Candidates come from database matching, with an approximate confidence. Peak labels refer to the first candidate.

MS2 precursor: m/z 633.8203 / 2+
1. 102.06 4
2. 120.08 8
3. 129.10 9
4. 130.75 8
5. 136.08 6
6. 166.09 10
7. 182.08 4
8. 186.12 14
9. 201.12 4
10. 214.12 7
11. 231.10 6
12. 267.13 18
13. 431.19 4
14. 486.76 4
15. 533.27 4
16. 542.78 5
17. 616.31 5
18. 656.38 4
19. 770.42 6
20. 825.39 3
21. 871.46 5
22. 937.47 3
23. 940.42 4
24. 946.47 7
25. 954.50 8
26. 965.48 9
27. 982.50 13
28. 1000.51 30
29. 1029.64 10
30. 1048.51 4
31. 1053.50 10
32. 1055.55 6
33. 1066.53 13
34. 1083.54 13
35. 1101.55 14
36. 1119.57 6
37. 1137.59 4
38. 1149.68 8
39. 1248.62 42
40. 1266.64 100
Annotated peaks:
166.09,y1
267.13,y2
1137.59,y9
656.38,b5
770.42,b6
871.46,b7
1000.51,b8
1101.55,b9
1119.57,y9-H2O
982.50,b8-H2O
1083.54,b9-H2O
102.06,a1
231.10,a2
1266.64,precursor
120.08,immonium F
Suggested sequence: EERKLNTETF
Assignment confidence: 99%
PTMs: none
Molecular formula: C54H87N15O20
Theoretical neutral mass: 1265.6252 Da
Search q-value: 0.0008
Taxon: Homo sapiens
Order not fixed by the main ion series: E2-L5

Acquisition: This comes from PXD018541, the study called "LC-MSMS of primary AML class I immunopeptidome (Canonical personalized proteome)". Sample: Homo sapiens. Experimental condition: material: xenograft tumor from NSG mouse; clinical group: acute myeloid leukemia; extract: MHC class I peptides. Proteolytic digestion was not part of the sample preparation. The instrument was Q Exactive HF.